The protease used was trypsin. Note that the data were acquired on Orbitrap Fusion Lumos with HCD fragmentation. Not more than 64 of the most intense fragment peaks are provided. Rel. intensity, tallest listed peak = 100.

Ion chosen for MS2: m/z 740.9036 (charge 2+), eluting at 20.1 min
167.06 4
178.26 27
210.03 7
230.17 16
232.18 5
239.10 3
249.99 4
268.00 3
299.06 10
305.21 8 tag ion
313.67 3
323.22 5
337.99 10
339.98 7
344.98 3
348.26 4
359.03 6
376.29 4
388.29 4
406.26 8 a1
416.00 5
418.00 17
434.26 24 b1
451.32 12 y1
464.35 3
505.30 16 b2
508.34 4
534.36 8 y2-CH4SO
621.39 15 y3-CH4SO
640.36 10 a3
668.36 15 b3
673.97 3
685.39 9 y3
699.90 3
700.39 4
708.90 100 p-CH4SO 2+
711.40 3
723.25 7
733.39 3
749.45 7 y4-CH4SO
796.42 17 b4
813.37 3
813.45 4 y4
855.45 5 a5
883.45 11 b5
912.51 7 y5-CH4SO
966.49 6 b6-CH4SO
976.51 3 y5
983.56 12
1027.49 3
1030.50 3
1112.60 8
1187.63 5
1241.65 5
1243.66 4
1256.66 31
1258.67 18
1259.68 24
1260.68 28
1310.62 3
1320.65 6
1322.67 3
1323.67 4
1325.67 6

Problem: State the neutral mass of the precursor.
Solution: The value is 1479.793 Da, the product of (m/z − 1.00728) and 2.

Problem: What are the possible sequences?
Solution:
  (+304.21)-EAYQSM(+15.99)K(+304.21) 99%

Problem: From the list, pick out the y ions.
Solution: y1, y3, y4 and y5.

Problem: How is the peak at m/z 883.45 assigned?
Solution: m/z 883.45 is due to b5, that is, the first 5 residues (EAYQS), charge 1+.

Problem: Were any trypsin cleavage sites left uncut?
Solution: No missed sites.

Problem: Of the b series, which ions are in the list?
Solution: b1, b2, b3, b4 and b5.